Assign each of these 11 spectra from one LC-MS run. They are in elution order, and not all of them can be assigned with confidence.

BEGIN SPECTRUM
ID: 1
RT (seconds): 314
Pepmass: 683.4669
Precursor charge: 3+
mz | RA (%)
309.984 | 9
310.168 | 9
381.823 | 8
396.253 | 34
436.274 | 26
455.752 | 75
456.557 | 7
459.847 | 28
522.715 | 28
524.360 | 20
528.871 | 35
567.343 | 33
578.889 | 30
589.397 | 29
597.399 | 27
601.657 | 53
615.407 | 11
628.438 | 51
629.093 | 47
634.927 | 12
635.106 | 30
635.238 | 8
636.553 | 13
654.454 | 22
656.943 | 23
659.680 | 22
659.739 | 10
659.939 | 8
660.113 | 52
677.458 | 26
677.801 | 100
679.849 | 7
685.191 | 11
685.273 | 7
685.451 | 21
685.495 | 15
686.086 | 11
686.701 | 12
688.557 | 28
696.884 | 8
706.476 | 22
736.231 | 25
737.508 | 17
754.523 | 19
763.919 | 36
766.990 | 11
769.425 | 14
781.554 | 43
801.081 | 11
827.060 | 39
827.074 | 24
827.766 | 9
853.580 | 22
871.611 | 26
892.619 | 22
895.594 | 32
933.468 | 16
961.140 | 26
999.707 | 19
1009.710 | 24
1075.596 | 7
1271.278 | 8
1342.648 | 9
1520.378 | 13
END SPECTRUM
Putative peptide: APVKKLVAKGGKKKKQVLK
Match probability: 0.90
Competing matches: n/a
Theoretical neutral mass: 2047.3721 Da
Error: +3.3 ppm
Bond coverage: 8 of 18
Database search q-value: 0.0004
Neutral mass: 2047.379 Da
Peak labels: 524.360 [b5+] | 528.871 [y9++] | 589.397 [b12++] | 615.407 [y5+] | 656.943 [y12++] | 677.458 [p-H2O+++] | 677.801 [p-NH3+++] | 706.476 [y13++] | 827.060 [y15++] | 871.611 [y7+] | 999.707 [y8+]

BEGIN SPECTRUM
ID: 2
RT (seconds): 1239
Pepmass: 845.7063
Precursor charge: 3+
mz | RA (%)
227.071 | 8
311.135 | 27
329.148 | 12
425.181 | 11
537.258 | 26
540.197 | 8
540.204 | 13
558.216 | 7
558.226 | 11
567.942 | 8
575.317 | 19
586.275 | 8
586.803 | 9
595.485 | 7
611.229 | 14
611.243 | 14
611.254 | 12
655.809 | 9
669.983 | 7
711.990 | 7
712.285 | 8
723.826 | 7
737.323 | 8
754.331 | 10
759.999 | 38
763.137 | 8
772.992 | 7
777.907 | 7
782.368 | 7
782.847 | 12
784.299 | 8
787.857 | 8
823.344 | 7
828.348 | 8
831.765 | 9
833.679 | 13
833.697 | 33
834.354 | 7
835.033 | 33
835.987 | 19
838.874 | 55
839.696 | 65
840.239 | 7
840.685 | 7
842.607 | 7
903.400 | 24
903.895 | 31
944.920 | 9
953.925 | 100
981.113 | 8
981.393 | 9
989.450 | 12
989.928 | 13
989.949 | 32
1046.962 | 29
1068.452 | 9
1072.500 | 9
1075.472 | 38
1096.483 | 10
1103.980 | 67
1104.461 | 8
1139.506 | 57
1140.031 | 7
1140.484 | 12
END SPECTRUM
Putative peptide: EQAGGDATENFEDVGHSTDARELS
Match probability: 0.90
Competing matches: n/a
Theoretical neutral mass: 2534.0793 Da
Error: +7.0 ppm
Bond coverage: 10 of 23
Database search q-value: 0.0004
Neutral mass: 2534.097 Da
Peak labels: 311.135 [b3-H2O+] | 329.148 [b3+] | 425.181 [b5-H2O+] | 540.204 [b6-H2O+] | 558.216 [b6+] | 575.317 [y5+] | 611.243 [b7-H2O+] | 712.285 [b8-H2O+] | 759.999 [y22+++] | 838.874 [y15++] | 839.696 [p-H2O+++] | 903.400 [y16++] | 903.895 [y16++ 13C] | 944.920 [y17-H2O++] | 953.925 [y17++] | 989.450 [y18++] | 1046.962 [y19++] | 1072.500 [y10+] | 1075.472 [y20++] | 1103.980 [y21++] | 1139.506 [y22++]

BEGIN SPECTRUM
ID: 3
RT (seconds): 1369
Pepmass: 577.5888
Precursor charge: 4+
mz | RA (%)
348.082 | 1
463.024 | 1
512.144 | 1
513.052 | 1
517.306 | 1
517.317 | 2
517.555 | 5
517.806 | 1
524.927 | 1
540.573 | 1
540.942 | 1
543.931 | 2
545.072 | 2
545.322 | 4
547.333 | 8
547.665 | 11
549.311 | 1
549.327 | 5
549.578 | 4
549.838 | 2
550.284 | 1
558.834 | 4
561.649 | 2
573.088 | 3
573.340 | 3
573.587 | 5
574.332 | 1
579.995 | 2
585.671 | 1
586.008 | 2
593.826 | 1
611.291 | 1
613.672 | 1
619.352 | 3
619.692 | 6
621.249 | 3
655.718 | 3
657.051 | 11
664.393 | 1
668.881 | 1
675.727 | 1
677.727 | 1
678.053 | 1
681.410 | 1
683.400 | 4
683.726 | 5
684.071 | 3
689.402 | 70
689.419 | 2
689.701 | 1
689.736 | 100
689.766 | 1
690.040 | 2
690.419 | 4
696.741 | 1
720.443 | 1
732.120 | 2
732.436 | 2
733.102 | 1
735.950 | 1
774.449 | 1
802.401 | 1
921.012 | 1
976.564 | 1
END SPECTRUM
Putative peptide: [+42.0106]-AKPLTDQEKRRQISIRGIVG
Match probability: 0.90
Competing matches: n/a
Theoretical neutral mass: 2306.3183 Da
Error: +3.4 ppm
Bond coverage: 7 of 19
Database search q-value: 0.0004
Neutral mass: 2306.326 Da
Peak labels: 517.306 [y18++++] | 547.333 [y14+++] | 547.665 [y14+++ 13C] | 549.327 [y19++++] | 549.578 [y19++++ 13C] | 549.838 [y10++] | 573.088 [p-H2O++++] | 573.340 [p-NH3++++] | 573.587 [p-NH3++++ 13C] | 585.671 [y15+++] | 586.008 [y15+++ 13C] | 619.352 [y16+++] | 619.692 [y16+++ 13C] | 657.051 [y17+++] | 689.402 [y18+++] | 689.736 [y18+++ 13C] | 976.564 [y17-NH3++]

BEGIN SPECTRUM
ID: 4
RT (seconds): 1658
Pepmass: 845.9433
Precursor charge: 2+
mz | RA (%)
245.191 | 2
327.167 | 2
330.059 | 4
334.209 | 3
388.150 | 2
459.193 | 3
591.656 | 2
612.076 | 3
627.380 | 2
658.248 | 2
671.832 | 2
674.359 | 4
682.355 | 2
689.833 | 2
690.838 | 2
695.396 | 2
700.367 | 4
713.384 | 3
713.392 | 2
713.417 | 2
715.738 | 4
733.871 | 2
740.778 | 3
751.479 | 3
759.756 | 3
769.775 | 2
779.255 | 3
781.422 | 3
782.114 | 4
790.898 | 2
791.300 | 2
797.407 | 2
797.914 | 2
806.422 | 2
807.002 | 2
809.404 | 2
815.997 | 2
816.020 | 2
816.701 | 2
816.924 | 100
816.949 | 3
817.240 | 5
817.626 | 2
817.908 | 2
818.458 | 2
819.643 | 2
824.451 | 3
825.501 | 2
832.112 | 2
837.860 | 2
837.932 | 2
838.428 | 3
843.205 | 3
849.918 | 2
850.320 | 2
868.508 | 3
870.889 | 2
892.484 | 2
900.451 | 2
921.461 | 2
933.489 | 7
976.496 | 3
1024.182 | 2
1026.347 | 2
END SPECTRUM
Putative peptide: PASFVPTPPPSSHGISI
Match probability: 0.40
Competing matches: n/a
Neutral mass: 1689.872 Da
Peak labels: 682.355 [b7-H2O+] | 700.367 [b7+] | 797.407 [b8+]

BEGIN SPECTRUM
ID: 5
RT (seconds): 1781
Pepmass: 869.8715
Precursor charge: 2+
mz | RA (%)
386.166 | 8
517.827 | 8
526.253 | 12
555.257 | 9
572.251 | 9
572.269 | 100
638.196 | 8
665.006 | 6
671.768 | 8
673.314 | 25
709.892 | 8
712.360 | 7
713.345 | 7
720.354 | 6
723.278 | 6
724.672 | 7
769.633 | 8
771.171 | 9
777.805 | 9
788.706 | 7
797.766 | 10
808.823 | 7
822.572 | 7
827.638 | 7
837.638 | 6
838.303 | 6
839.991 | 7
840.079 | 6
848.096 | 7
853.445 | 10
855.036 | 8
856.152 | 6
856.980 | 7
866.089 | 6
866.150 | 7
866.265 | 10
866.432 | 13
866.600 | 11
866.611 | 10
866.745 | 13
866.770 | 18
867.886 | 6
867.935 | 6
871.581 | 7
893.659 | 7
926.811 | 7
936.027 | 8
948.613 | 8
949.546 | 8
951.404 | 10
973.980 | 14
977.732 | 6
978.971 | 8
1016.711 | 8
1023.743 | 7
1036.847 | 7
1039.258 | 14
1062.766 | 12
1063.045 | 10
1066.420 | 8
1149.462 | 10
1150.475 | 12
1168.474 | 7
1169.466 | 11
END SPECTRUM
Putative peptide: DEYDDLSDLTPAQQE
Match probability: 0.90
Competing matches: n/a
Theoretical neutral mass: 1737.7217 Da
Error: +3.9 ppm
Bond coverage: 4 of 14
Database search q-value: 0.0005
Neutral mass: 1737.728 Da
Peak labels: 386.166 [y3-H2O+] | 572.269 [y5+] | 638.196 [b5+] | 673.314 [y6+] | 838.303 [b7+] | 1066.420 [b9+] | 1149.462 [b10-H2O+] | 1150.475 [b10-H2O+ 13C]

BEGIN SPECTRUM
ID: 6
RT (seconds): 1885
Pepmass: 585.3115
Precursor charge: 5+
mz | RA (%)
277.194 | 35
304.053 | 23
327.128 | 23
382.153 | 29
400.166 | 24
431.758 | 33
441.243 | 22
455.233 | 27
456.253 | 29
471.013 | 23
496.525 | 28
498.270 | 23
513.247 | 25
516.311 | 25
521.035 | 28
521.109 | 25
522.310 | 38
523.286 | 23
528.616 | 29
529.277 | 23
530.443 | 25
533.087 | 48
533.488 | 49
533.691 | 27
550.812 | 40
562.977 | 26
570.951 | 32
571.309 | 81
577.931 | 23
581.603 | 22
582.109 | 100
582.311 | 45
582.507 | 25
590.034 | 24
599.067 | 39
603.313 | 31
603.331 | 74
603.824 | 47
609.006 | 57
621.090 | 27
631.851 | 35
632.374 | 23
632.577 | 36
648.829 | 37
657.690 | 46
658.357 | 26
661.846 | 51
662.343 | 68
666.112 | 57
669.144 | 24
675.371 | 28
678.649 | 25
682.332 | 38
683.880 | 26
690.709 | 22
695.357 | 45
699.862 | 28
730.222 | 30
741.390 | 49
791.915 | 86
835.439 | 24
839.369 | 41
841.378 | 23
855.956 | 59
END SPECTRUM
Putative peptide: DFHIPDNLFLKTDGRVKYTMNRNK
Match probability: 0.90
Competing matches: n/a
Theoretical neutral mass: 2921.4970 Da
Error: +8.2 ppm
Bond coverage: 9 of 23
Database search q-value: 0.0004
Neutral mass: 2921.521 Da
Peak labels: 382.153 [b3-H2O+] | 400.166 [b3+] | 456.253 [y11+++] | 513.247 [b4+] | 657.690 [y16+++] | 661.846 [b11-H2O++] | 662.343 [y5+] | 675.371 [y11-NH3++] | 683.880 [y11++] | 741.390 [y12++] | 791.915 [y13++] | 839.369 [b7+] | 855.956 [y14++]

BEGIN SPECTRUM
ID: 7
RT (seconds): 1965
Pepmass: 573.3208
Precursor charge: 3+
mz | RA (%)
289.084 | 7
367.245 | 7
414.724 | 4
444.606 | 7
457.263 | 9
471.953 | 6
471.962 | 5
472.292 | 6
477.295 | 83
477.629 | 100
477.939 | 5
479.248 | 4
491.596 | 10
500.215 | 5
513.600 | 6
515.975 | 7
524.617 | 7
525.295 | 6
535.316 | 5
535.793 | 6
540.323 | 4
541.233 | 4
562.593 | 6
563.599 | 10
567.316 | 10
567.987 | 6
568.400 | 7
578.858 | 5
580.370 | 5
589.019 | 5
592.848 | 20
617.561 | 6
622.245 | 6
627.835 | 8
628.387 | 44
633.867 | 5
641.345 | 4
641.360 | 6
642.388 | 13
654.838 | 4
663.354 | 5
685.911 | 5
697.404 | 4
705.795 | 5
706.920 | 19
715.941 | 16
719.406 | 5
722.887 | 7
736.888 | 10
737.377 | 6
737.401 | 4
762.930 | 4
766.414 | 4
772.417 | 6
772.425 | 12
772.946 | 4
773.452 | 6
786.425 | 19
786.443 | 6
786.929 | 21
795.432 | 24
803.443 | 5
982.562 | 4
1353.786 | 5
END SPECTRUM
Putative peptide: [+42.0106]-MDPRKVSELRAFVK
Match probability: 0.90
Competing matches: n/a
Theoretical neutral mass: 1716.9345 Da
Error: +3.5 ppm
Bond coverage: 7 of 13
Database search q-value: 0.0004
Neutral mass: 1716.941 Da
Peak labels: 289.084 [b2+] | 367.245 [y6++] | 477.295 [y12+++] | 477.629 [y12+++ 13C] | 567.316 [p-H2O+++] | 627.835 [b10++] | 654.838 [b11-NH3++] | 663.354 [b11++] | 706.920 [y12-NH3++] | 736.888 [b12++] | 772.946 [y13++] | 773.452 [y13++ 13C] | 786.425 [b13++] | 786.929 [b13++ 13C]

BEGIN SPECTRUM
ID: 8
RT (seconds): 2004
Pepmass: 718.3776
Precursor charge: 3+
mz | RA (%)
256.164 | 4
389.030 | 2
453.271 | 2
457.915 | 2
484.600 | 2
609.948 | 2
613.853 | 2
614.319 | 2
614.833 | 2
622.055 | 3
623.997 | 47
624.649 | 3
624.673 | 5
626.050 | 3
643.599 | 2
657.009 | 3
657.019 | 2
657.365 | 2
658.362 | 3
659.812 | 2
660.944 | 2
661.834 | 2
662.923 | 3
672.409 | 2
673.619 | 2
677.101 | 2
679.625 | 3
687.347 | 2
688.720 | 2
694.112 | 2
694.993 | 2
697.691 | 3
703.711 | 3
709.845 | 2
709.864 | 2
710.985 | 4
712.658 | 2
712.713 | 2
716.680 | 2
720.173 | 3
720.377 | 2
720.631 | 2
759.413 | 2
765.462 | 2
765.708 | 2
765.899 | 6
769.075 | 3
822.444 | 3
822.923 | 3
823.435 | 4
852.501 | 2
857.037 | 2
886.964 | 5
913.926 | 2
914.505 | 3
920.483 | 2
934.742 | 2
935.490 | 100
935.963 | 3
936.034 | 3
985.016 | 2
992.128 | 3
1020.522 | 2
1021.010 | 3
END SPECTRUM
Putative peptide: [+42.0106]-AAVPELLEQQEEDRSKLR
Match probability: 0.90
Competing matches: n/a
Theoretical neutral mass: 2152.1124 Da
Error: -0.7 ppm
Bond coverage: 5 of 17
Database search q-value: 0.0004
Neutral mass: 2152.111 Da
Peak labels: 256.164 [a3+] | 453.271 [int(PELL)] | 623.997 [y15+++] | 657.019 [y16+++] | 712.713 [p-NH3+++] | 765.899 [y12++] | 822.444 [y13++] | 886.964 [y14++] | 935.490 [y15++] | 985.016 [y16++]

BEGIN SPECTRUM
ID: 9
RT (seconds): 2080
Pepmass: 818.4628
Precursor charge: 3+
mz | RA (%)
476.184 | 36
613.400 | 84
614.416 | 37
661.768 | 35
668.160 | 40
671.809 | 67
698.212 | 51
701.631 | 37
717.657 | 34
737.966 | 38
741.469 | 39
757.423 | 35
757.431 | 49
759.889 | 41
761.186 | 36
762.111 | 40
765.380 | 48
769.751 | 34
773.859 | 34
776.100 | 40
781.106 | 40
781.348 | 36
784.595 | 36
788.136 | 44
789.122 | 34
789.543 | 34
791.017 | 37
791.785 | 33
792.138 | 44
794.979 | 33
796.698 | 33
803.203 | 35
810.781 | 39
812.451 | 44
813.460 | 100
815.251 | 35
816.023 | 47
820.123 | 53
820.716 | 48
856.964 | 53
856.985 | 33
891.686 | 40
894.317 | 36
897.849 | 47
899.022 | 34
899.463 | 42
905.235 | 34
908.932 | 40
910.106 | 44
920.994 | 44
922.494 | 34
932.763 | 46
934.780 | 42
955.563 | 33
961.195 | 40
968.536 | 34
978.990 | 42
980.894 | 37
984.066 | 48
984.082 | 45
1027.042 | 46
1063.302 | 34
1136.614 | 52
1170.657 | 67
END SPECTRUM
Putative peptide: IAGNMGLAM[+15.9949]KLQNLQLQPGKAKL
Match probability: 0.90
Competing matches: n/a
Theoretical neutral mass: 2452.3658 Da
Error: +0.3 ppm
Bond coverage: 6 of 22
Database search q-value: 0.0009
Neutral mass: 2452.367 Da
Peak labels: 613.400 [y6+] | 741.469 [y7+] | 812.451 [p-H2O+++] | 856.964 [b16++] | 899.022 [y16++] | 920.994 [b17++] | 955.563 [y17++] | 984.082 [y18++] | 1170.657 [y22++]

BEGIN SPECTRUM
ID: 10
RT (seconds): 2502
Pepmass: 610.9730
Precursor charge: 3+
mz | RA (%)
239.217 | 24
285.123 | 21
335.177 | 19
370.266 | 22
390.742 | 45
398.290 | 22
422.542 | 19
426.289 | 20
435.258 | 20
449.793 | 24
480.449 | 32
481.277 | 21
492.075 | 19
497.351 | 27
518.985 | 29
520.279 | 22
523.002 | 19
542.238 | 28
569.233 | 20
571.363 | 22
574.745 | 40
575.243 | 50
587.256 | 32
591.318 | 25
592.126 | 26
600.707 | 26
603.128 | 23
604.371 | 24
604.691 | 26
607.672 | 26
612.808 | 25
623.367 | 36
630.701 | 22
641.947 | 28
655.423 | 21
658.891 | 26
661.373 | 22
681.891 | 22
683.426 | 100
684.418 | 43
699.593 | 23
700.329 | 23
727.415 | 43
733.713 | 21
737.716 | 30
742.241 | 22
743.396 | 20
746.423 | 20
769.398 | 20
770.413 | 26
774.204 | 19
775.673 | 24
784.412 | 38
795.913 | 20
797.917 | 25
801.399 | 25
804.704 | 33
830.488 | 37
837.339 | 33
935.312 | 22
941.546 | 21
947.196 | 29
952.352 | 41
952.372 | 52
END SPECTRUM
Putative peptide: GKVLVWPVDYSHWMN
Match probability: 0.90
Competing matches: n/a
Theoretical neutral mass: 1829.8923 Da
Error: +2.7 ppm
Bond coverage: 6 of 14
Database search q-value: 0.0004
Neutral mass: 1829.897 Da
Peak labels: 390.742 [b7++] | 497.351 [b5+] | 569.233 [y4-H2O+] | 574.745 [y9++] | 575.243 [y9++ 13C] | 683.426 [b6+] | 784.412 [b13++] | 837.339 [y6+] | 952.352 [y7+]

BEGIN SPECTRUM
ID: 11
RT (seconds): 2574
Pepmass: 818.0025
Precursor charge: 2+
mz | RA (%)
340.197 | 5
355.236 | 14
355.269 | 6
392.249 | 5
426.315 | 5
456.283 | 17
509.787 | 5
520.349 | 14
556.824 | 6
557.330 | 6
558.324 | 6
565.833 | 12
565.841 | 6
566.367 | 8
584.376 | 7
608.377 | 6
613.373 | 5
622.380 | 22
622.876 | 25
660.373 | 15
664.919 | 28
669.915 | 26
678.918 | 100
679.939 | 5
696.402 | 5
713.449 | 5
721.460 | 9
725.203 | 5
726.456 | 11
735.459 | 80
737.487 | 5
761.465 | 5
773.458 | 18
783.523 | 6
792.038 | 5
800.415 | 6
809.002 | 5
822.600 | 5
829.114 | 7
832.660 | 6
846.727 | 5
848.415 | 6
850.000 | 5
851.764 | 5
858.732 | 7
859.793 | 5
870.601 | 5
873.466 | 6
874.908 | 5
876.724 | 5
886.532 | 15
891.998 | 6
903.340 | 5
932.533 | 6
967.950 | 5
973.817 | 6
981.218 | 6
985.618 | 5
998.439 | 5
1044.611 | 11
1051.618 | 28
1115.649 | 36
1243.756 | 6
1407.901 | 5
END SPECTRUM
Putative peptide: LLQTKPSYLAKLIF
Match probability: 0.99
Competing matches: n/a
Theoretical neutral mass: 1633.9807 Da
Error: +5.9 ppm
Bond coverage: 9 of 13
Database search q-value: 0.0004
Neutral mass: 1633.990 Da
Peak labels: 355.236 [b3+] | 355.269 [int(KLI)] | 392.249 [y3+] | 456.283 [b4+] | 520.349 [y4+] | 558.324 [b10++] | 566.367 [b5-H2O+] | 584.376 [b5+] | 613.373 [b11-H2O++] | 622.380 [b11++] | 622.876 [b11++ 13C] | 660.373 [int(PSYLAK)] | 669.915 [b12-H2O++] | 678.918 [b12++] | 696.402 [y12-NH3++] | 726.456 [b13-H2O++] | 735.459 [b13++] | 761.465 [y13++] | 809.002 [p-H2O++] | 1044.611 [b9+] | 1051.618 [y9+] | 1115.649 [b10+] | 1243.756 [b11+]

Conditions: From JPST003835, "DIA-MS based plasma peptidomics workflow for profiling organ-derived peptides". Organism(s): Mus musculus. Sample details: material: liver; extract: endogenous peptide extract. The spectra come from peptides that were not subjected to protease digestion. Data were collected on timsTOF HT.